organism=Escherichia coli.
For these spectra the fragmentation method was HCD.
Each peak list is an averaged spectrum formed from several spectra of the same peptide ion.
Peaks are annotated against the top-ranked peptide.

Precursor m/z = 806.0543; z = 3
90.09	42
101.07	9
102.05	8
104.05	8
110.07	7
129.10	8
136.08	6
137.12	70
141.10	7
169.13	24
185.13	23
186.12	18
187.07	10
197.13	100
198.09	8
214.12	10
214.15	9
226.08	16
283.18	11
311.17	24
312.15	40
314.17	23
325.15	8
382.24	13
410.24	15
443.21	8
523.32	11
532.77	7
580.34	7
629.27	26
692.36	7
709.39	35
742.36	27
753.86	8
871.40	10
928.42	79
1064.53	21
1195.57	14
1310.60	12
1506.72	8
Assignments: none made
Best hit: unknown